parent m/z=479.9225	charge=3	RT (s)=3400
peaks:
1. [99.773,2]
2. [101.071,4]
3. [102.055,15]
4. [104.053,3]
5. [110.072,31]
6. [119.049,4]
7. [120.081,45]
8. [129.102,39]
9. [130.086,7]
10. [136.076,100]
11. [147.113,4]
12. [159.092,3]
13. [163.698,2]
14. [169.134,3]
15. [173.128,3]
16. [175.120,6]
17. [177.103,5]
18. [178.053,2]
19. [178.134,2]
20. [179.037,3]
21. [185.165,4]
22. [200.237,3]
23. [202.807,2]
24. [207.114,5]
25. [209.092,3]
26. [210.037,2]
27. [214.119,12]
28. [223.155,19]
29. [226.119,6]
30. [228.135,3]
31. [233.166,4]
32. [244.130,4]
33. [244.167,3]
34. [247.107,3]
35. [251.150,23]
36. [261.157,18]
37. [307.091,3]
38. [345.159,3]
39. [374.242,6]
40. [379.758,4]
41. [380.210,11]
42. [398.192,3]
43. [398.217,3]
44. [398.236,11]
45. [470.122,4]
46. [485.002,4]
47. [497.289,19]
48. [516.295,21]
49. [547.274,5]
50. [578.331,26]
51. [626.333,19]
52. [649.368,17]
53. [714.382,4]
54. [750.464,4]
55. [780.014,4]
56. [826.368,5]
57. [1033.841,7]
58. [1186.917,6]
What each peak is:
147.11 y1 +K
261.16 y2 +N
374.24 y3 +L
578.33 y5 +GF
649.37 y6 +A
251.15 b2 +HI
398.22 b3 +F
497.29 b4 +V
626.33 b5 +E
129.10 y1-H2O
130.09 y1-NH3
244.13 y2-NH3
380.21 b3-H2O
223.16 a2
228.14 int. LN
102.06 imm E
110.07 imm H
120.08 imm F
136.08 imm Y
Likeliest peptide: HIFVEYAGFLNK 99%
PTMs: none; Formula: C70H100N16O17; Calculated monoisotopic mass: 1436.7452 Da; Share of listed intensity explained: 70%; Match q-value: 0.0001; From protein: Small ribosomal subunit protein uS5 (G4VH46); Organism: Schistosoma mansoni; Measured neutral mass: 1436.746 Da

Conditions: The sample was sourced from Schistosoma mansoni. Sample conditions: material: esophageal fragment; time: adult, 45 days after mouse infection. The proteins were cleaved with trypsin.